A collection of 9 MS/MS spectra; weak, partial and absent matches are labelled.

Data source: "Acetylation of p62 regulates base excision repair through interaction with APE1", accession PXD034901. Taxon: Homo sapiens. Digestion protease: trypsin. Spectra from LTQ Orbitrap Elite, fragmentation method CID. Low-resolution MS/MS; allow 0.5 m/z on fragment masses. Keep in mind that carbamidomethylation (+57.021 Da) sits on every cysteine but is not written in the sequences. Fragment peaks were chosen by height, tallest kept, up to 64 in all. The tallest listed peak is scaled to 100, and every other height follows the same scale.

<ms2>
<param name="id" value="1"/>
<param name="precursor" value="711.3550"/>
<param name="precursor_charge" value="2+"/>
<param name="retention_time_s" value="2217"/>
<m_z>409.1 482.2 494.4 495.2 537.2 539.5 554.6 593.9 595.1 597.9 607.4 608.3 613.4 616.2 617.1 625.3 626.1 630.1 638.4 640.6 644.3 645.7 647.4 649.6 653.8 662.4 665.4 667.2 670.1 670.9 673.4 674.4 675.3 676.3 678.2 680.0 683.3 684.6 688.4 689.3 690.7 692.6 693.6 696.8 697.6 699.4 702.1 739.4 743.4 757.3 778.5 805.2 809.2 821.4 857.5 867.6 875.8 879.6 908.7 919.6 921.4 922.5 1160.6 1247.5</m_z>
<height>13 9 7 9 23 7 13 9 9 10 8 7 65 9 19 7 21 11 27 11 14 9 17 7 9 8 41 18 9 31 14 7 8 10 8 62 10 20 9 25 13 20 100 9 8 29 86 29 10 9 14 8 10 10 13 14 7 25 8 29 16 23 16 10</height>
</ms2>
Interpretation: [Formyl]-LGESQTLQQFSR [85%] or other [15%]
Molecular formula: C60H96N18O22
Peak assignments:
mz,ion
409.1,y3
537.2,y4
644.3,b6
647.4,y5-18
665.4,y5
702.1,precursor-18^2
739.4,b7-18
757.3,b7
778.5,y6
857.5,a8
879.6,y7
1160.6,b10
1247.5,b11

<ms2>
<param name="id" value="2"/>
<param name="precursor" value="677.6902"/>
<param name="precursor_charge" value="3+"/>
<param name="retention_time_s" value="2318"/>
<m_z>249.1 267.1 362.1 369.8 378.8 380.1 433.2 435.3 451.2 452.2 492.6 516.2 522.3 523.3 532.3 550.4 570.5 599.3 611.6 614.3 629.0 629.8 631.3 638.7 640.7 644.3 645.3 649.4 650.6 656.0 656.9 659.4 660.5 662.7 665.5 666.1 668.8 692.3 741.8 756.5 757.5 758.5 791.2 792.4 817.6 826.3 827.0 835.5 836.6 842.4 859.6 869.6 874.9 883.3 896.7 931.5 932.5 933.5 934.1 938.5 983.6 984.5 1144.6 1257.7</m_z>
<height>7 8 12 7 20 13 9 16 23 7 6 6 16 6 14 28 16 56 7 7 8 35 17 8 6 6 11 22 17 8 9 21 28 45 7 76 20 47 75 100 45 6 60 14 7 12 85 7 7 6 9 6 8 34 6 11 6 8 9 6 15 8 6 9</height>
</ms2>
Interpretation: [Formyl]-HTIAVVWGGVNIPHSPYR [85%] or other [15%]
Molecular formula: C94H139N27O24
Peak assignments:
mz,ion
249.1,b2-18
267.1,b2
378.8,y6^2
380.1,b3
433.2,b4-18
435.3,y3
451.2,b4
452.2,b4 iso1
522.3,y4
523.3,y4 iso1
532.3,b5-18
550.4,b5
570.5,y10^2
631.3,b6-18
638.7,b12^2
649.4,b6
659.4,y5
692.3,y12^2
741.8,y13^2
756.5,y6
757.5,y6 iso1
791.2,y14^2
826.3,y15^2
835.5,b7
869.6,y7
883.3,y16^2
931.5,b9-18
932.5,b9-18 iso1
933.5,y17^2
983.6,y8
984.5,y8 iso1
1144.6,b11-18
1257.7,b12-18

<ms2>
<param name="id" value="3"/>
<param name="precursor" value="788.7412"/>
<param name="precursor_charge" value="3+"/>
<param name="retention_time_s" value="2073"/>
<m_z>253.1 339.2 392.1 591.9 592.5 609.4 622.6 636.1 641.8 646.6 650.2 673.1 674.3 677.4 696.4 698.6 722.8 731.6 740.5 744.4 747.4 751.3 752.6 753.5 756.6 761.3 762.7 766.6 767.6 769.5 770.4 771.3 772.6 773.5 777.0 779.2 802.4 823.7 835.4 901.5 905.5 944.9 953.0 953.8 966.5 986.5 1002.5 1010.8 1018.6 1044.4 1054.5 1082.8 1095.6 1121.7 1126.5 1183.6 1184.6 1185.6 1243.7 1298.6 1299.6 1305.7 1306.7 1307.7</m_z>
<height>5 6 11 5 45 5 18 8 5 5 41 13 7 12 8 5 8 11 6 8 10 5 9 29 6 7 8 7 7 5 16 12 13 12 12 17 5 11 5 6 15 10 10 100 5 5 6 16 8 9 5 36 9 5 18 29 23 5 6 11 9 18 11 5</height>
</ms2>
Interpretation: LSGSNPYTTVTPQIIN[Deamidated]SKWEK [95%]
Molecular formula: C106H166N26O35
Peak assignments:
mz,ion
339.2,y5^2
622.6,y10^2
636.1,y16^3
673.1,y11^2
677.4,y5
751.3,y20^3
802.4,b8-18
823.7,y14^2
835.4,b16-18^2
905.5,y7
953.8,y16^2
1002.5,b10-18
1010.8,y17^2
1018.6,y8
1082.8,y19^2
1121.7,b11
1126.5,y20^2
1243.7,y10

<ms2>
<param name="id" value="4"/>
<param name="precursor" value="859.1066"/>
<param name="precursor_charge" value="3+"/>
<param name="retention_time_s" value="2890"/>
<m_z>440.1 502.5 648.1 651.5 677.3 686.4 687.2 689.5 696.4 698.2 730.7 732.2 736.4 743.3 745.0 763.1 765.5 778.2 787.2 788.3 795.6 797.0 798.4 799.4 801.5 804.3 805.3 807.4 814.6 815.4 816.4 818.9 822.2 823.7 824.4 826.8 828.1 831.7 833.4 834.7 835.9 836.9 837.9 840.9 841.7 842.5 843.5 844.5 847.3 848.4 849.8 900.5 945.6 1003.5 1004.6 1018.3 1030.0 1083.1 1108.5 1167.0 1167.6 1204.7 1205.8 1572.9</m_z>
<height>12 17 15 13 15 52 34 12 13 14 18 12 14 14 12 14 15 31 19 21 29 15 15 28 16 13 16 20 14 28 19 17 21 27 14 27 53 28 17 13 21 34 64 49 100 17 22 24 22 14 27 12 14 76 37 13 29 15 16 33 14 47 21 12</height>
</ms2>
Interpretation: [Formyl]-VTASGPGLSSYGVPASLPVDFAIDAR [35%] or other [65%]
Peak assignments:
mz,ion
502.5,y9^2
651.5,b14^2
686.4,y13^2
730.7,b16^2
778.2,b17-18^2
787.2,b17^2
798.4,b9
807.4,y7
835.9,b18^2
1003.5,y9
1004.6,y9 iso1
1018.3,y20^2
1108.5,b23^2
1204.7,b13
1205.8,b13 iso1
1572.9,b17

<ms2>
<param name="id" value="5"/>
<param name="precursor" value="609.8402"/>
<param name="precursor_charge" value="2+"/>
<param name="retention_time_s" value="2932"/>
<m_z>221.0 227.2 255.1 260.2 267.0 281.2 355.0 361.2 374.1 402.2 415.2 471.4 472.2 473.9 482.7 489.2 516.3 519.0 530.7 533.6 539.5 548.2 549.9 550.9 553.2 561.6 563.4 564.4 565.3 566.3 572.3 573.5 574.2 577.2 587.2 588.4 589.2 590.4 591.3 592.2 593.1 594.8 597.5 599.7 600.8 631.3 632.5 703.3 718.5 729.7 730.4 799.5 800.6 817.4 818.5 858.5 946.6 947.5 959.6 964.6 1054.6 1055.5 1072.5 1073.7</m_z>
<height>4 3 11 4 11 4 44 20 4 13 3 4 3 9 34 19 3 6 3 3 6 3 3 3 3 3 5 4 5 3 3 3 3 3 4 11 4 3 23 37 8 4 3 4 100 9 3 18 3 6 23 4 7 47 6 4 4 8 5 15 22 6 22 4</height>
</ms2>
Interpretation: [Formyl]-LLFNDVQTLK [90%]
Molecular formula: C56H91N13O17
Peak assignments:
mz,ion
227.2,a2
255.1,b2
260.2,y2
361.2,y3
374.1,a3
402.2,b3
473.9,y8-18^2
482.7,y8^2
489.2,y4
516.3,b4
588.4,y5
600.8,precursor-18^2
631.3,b5
632.5,b5 iso1
703.3,y6
730.4,b6
817.4,y7
818.5,y7 iso1
858.5,b7
947.5,y8-17
959.6,b8
964.6,y8
1054.6,b9-18
1072.5,b9
1073.7,b9 iso1

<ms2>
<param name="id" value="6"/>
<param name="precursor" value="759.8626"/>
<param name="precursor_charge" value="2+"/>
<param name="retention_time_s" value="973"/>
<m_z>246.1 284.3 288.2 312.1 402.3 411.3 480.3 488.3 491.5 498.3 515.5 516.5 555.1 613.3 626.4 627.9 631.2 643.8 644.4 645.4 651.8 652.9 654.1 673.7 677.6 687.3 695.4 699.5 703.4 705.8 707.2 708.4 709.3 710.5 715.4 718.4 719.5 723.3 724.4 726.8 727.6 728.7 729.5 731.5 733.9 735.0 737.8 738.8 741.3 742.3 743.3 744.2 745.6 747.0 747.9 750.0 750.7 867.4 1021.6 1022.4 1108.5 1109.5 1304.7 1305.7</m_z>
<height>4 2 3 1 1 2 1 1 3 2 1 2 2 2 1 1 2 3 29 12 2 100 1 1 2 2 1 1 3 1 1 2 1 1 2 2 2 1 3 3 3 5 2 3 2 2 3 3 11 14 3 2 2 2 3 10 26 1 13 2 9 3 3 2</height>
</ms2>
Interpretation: LTPVSPESSS[Formyl]TEEK [30%] or LTPVSPESS[Formyl]STEEK [30%] or LTPVSPESSST[Formyl]EEK [20%] or LTPVSPES[Formyl]SSTEEK [5%]
Peak assignments for the first candidate:
mz,ion
411.3,b4
498.3,b5
652.9,y12^2
703.4,y13^2
724.4,b7
750.7,precursor-18^2
1021.6,y9
1022.4,y9 iso1
1108.5,y10
1109.5,y10 iso1
1304.7,y12
1305.7,y12 iso1

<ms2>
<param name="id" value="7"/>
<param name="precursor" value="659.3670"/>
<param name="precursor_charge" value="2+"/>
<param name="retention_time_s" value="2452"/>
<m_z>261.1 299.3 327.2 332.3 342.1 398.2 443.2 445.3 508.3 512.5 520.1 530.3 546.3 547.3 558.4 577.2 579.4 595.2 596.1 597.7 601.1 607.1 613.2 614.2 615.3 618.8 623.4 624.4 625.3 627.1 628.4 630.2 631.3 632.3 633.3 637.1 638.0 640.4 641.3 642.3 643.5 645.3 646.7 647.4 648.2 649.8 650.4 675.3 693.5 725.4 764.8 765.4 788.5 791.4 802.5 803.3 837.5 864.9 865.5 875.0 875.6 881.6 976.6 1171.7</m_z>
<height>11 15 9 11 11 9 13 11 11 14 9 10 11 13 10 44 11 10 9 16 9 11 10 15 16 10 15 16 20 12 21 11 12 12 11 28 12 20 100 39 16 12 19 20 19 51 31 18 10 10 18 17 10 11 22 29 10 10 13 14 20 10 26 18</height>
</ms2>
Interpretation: [Formyl]-LTVTSLQETGLK [85%] or other [15%]
Molecular formula: C57H100N14O21
Peak assignments:
mz,ion
299.3,y3-18
342.1,b3
443.2,b4
530.3,b5
547.3,y5
650.4,precursor-18^2
675.3,y6
788.5,y7
875.6,y8
976.6,y9
1171.7,b11

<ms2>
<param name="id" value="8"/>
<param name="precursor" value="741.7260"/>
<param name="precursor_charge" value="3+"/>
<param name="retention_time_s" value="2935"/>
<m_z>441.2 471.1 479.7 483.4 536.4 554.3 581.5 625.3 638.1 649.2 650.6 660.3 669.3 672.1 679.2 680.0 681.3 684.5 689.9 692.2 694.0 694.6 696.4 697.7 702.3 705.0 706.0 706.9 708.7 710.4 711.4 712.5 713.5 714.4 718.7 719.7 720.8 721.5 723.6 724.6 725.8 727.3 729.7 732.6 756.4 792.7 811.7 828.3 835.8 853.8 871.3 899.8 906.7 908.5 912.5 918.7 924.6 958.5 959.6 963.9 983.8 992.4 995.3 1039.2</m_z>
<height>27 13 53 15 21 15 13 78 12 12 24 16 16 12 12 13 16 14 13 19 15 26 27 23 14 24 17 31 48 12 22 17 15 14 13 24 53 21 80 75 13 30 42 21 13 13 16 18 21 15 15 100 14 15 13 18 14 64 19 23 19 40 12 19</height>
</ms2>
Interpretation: [Formyl]-LVGQGASAVLLDLPNSGGEAQAK [85%] or other [15%]
Molecular formula: C95H159N27O34
Peak assignments:
mz,ion
479.7,y10^2
483.4,b5
536.4,y11^2 or b6-18
554.3,b6
650.6,y13^2
660.3,y7
706.9,y14^2
756.4,y15^2
871.3,y18^2
899.8,y19^2
924.6,b10
958.5,y10
959.6,y10 iso1
992.4,y21^2
1039.2,b22^2

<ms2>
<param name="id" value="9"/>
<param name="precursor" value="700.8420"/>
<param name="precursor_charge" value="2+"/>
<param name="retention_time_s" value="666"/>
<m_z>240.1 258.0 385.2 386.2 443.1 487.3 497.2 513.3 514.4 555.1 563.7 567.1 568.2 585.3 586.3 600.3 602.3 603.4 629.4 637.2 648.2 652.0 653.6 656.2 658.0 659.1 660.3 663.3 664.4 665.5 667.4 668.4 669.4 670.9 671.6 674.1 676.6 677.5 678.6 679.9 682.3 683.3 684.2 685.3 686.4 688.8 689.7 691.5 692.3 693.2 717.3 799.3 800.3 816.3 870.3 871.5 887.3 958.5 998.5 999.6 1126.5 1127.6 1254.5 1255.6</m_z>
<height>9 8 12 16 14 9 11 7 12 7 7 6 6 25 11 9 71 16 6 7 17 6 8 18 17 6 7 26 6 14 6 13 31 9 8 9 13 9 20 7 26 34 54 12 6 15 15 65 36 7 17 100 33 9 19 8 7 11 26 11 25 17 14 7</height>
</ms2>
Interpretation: [Formyl]-REEAAVDAQQQK [80%] or other [20%]
Peak assignments:
mz,ion
258.0,y2-17
385.2,y3-18
386.2,y3-17
443.1,b3
497.2,b4-17
513.3,y4-18
563.7,b10^2
567.1,b5-18
585.3,b5
586.3,b5 iso1
602.3,y5
603.4,y5 iso1
684.2,b6
685.3,b6 iso1
691.5,precursor-18^2
717.3,y6
799.3,b7
800.3,b7 iso1
816.3,y7
870.3,b8
871.5,b8 iso1
887.3,y8
958.5,y9
998.5,b9
999.6,b9 iso1
1126.5,b10
1127.6,b10 iso1
1254.5,b11
1255.6,b11 iso1